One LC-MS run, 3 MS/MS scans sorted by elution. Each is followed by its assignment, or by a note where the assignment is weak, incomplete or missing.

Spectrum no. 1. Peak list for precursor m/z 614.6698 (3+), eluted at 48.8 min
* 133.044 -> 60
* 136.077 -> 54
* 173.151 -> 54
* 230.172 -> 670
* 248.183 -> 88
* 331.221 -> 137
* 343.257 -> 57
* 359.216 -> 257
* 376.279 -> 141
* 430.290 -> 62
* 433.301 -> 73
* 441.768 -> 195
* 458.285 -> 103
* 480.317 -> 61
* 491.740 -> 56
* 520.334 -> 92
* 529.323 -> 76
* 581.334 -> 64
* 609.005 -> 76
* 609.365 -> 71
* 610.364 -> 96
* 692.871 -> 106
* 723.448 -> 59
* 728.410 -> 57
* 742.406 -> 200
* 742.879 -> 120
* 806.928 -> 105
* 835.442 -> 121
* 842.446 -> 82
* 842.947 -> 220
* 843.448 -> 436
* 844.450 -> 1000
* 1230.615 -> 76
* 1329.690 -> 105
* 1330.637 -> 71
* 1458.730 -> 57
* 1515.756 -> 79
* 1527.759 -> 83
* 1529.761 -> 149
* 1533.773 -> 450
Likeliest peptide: (tmt)-EVATNSELVQSGK(tmt) with a sodium ion in place of a proton (+21.982 Da); the site is not settled
P(correct): 90%
Not ruled out: none close
Labelled peaks: 230.172: tag ion; 331.221: a1; 359.216: b1; 376.279: y1; 430.290: a2; 433.301: y2; 458.285: b2; 520.334: y3; 529.323: b3; 609.005: prec-NH3 3+; 692.871: y11 2+; 742.406: y12 2+

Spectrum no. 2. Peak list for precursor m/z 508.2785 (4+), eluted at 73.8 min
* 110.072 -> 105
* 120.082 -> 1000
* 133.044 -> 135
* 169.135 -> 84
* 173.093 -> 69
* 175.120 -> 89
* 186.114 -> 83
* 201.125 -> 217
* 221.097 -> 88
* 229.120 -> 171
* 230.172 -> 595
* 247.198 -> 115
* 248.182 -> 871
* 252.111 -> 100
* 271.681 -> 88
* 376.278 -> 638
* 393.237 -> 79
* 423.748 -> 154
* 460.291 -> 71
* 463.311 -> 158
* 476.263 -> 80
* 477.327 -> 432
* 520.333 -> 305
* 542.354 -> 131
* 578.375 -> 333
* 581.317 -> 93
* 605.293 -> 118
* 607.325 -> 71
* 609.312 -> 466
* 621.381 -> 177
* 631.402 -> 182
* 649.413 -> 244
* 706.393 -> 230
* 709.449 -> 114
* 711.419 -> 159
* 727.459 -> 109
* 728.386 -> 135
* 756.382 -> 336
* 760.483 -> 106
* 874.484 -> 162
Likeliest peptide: VELLHNPAFC(cam)SLATTK(tmt)
P(correct): 90%
Not ruled out: none close
Source protein: Complement C3 (C3, P01024)
Labelled peaks: 110.072: immonium H; 120.082: immonium F; 133.044: immonium C(cam); 173.093: internal AT; 201.125: a2; 229.120: b2; 230.172: tag ion; 252.111: internal HN; 376.278: y1; 477.327: y2; 578.375: y3; 631.402: y4-H2O; 649.413: y4; 706.393: b6; 874.484: b8

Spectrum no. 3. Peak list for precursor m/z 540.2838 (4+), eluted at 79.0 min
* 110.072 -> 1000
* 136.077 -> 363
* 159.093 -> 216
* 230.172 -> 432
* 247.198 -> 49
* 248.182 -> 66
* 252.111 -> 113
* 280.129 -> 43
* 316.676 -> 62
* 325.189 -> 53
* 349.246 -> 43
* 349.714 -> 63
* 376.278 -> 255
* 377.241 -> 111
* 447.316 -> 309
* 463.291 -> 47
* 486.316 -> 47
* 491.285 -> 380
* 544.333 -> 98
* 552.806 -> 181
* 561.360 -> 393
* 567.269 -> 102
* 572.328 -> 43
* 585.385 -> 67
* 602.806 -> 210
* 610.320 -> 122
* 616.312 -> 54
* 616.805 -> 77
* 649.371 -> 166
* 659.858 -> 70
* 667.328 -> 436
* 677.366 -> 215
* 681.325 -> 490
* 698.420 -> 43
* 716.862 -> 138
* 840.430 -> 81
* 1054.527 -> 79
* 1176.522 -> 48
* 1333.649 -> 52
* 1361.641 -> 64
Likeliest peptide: no peptide assigned

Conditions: Species listed for the study: Homo sapiens and Rattus norvegicus. The enzyme used for digestion was trypsin. Run on Orbitrap Fusion Lumos, fragmented with HCD.